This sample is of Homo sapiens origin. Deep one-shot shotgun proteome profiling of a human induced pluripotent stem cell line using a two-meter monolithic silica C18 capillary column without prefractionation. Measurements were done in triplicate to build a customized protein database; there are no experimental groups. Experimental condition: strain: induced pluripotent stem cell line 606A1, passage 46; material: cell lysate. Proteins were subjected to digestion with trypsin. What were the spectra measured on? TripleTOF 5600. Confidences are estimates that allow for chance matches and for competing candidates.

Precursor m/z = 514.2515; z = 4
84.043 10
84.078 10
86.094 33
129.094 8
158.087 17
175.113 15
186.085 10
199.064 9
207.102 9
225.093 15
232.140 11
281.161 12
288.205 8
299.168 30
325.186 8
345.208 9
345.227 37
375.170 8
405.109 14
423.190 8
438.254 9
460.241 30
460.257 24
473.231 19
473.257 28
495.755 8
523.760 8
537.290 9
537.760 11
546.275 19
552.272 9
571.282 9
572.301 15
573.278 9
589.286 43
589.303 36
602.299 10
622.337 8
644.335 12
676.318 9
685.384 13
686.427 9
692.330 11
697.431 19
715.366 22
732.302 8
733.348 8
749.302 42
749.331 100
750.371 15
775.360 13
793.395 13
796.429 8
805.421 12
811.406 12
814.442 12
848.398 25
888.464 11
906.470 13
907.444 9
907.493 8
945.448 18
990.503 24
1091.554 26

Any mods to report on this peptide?
Yes. To report: carbamidomethylation on C14.

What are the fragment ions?
232.140,y2 +GR
345.227,y3 +I
460.257,y4 +D
589.286,y5 +E
749.331,y6 +C[Carbamidomethyl]
375.170,y6 2+
848.398,y7 +V
945.448,y8 +P
473.231,y8 2+
523.760,y9 2+ +T
186.085,b2 +NA
299.168,b3 +L
622.337,b6 +VSH
733.348,b14 2+
571.282,y5-H2O
732.302,y6-NH3
281.161,b3-H2O
990.503,b10-H2O
495.755,b10-H2O 2+
1091.554,b11-H2O
546.275,b11-H2O 2+
644.335,b13-H2O 2+
405.109,int(C[Carbamidomethyl]ED)
86.094,L/I immonium

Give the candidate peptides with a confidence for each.
  NALVSHLDGTTPVC[Carbamidomethyl]EDIGR [99%]

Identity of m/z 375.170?
The peak at m/z 375.170 belongs to y6 2+, i.e. the last 6 residues (CEDIGR), charge 2+.